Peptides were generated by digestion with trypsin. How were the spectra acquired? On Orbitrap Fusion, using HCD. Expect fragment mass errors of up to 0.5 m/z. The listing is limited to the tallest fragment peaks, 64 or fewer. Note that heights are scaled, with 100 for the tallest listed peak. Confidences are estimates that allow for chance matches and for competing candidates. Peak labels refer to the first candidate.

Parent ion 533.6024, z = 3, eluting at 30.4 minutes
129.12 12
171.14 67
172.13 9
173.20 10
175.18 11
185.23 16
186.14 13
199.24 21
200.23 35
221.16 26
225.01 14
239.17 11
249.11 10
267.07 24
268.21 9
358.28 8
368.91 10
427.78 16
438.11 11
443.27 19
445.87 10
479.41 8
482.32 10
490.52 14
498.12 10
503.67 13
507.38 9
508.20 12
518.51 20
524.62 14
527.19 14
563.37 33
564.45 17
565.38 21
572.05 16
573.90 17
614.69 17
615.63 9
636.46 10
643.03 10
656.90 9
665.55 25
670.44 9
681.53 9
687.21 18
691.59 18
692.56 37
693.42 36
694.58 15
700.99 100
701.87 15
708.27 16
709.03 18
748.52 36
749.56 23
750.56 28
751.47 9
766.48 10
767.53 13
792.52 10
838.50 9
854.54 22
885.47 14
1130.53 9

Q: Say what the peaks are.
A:
y1 +R 175.18
y4 +PYQ 563.37
y5 +Q 691.59
y6 +G 748.52
y7 +H 885.47
y7^2 443.27
y8^2 +E 508.20
y9^2 +D 565.38
y11^2 +TV 665.55
y12^2 +A 700.99
y13^2 +V 750.56
b2 +VV 199.24
a2 171.14
y6 iso1 749.56

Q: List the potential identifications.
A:
- VVATVDEHGQPYQR, probability 0.99

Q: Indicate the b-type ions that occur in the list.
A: b2.

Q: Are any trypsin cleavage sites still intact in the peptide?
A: Count: 0.

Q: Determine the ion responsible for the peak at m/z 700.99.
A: Ion: y12^2. m/z: 700.99. Corresponds to the last 12 residues (ATVDEHGQPYQR), charge 2+.